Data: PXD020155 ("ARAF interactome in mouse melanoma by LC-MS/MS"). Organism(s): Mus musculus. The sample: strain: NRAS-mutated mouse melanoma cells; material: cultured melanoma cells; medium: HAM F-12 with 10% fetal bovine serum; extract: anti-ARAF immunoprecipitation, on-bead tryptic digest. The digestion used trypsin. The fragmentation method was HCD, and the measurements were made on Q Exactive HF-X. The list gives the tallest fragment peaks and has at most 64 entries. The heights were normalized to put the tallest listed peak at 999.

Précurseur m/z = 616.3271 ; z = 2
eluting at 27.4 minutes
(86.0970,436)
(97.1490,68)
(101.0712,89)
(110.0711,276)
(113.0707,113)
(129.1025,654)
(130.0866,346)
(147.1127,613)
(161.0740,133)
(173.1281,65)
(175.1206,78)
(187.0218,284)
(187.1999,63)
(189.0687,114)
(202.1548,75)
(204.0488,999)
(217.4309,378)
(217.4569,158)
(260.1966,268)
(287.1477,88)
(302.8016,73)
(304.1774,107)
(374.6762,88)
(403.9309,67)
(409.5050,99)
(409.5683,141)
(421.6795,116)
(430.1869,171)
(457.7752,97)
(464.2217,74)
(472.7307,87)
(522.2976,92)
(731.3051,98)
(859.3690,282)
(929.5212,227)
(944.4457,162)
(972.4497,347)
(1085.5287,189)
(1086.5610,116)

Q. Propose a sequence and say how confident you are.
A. GMEERQQLIK
Match probability: 0.99
Other candidates: n/a

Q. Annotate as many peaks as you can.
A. 86.0970 = imm(L/I) | 101.0712 = imm(Q) | 129.1025 = y1-H2O | 130.0866 = y1-NH3 | 147.1127 = y1 | 161.0740 = a2 | 189.0687 = b2 | 260.1966 = y2 | 421.6795 = b7-NH3++ | 430.1869 = b7++ | 457.7752 = y7++ | 522.2976 = y8++ | 731.3051 = b6 | 859.3690 = b7 | 972.4497 = b8 | 1085.5287 = b9

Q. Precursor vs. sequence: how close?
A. Calc. m/z 616.3268, error +0.5 ppm.